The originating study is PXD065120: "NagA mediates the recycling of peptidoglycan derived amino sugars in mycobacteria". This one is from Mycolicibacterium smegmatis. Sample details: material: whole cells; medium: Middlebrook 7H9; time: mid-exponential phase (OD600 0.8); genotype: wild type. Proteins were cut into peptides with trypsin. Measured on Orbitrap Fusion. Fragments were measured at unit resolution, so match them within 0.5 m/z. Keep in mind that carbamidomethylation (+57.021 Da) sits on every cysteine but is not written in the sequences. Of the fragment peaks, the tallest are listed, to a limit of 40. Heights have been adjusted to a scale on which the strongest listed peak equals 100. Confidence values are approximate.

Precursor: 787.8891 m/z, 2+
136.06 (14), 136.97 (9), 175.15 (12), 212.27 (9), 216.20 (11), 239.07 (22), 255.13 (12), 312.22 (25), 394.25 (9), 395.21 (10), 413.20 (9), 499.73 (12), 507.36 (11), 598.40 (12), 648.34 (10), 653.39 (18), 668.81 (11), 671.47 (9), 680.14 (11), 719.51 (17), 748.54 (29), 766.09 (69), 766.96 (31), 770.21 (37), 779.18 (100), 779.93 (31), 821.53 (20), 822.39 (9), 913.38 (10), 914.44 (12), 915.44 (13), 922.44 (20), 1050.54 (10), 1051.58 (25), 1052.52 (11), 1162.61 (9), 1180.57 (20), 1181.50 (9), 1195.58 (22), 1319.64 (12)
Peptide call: HTREETPFFTGPR - 99%
Modifications: none | Monoisotopic mass: 1573.7637 Da | Precursor mass error: -0.1 ppm | Matched intensity: 52% | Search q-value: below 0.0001 | Species: Mycolicibacterium smegmatis | Neutral mass: 1573.764 Da
Labelled peaks: y1 at 175.15, b2 at 239.07, y2-NH3 at 255.13, y3-NH3 at 312.22, b3 at 395.21, y4-NH3 at 413.20, b8++ at 499.73, b4-NH3 at 507.36, b5 at 653.39, y11++ at 668.81, y12++ at 719.51, precursor-H2O++ at 779.18, y7 at 821.53, y7 iso1 at 822.39, y8 at 922.44, y9 at 1051.58, y9 iso1 at 1052.52, y10-H2O at 1162.61, y10 at 1180.57, y10 iso1 at 1181.50, y11-NH3 at 1319.64